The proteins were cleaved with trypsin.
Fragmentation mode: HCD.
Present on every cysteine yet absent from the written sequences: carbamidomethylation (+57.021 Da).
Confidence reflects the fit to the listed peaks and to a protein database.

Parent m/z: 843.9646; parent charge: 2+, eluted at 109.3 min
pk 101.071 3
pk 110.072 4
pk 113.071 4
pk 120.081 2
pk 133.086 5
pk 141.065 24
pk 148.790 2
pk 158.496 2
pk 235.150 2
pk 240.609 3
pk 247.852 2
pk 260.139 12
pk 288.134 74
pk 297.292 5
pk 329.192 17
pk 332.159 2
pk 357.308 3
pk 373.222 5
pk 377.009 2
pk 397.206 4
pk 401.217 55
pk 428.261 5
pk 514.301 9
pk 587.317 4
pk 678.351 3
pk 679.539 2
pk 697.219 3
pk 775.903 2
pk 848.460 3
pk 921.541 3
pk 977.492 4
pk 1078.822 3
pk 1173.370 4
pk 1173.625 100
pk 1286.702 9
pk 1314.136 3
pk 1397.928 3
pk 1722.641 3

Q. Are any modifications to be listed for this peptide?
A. Yes, record carbamylation on the N-terminus.

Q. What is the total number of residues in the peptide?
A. Its length is 15 residues.

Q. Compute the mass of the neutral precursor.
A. (m/z − 1.00728) × 2 = 1685.915 Da.

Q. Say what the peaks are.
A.
- y3, 329.192
- y4, 428.261
- y6, 678.351
- y8, 848.460
- y11, 1173.625
- y11^2, 587.317
- y12, 1286.702
- b1, 141.065
- b2, 288.134
- b3, 401.217
- b4, 514.301
- a1, 113.071
- a2, 260.139
- a3, 373.222
- int(PVEA), 397.206
- immonium F, 120.081

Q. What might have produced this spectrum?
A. (carb)-PFLLPVEAVYSVPGR
Match probability: 0.99
Lower-ranked matches: -

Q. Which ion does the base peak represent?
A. The ion y11 accounts for m/z 1173.625: the last 11 residues (PVEAVYSVPGR), charge 1+.